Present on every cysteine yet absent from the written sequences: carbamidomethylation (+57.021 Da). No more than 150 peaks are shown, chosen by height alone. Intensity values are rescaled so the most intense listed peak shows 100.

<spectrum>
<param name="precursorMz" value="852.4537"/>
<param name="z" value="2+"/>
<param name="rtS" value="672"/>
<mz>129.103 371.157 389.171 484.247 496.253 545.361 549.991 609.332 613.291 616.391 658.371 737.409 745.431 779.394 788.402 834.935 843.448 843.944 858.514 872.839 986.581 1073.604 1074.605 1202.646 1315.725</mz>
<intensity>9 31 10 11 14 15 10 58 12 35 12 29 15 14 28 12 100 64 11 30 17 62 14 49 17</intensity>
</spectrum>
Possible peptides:
1. ETGTLESQLEANKRK (confidence 0.99)
Modifications: none
Molecular formula: C70H122N22O27
Mass error: +4.6 ppm
Backbone bonds with an ion: 10 of 14
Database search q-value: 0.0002
Precursor neutral mass: 1702.893 Da
Residues whose order the peaks leave open: E1-T2, G3-T4, N12-R14
Peak labels: 545.361 y4, 616.391 y5, 745.431 y6, 858.514 y7, 986.581 y8, 1073.604 y9, 1202.646 y10, 1315.725 y11, 658.371 y11++, 737.409 y13++, 389.171 b4, 779.394 b14++, 129.103 y1-H2O, 371.157 b4-H2O, 484.247 b5-H2O, 613.291 b6-H2O, 843.448 p-H2O++, 843.944 p-H2O++ iso1, 1074.605 y9 iso1

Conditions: Digestion protease: trypsin. Mass spectrometer used: Q Exactive Plus.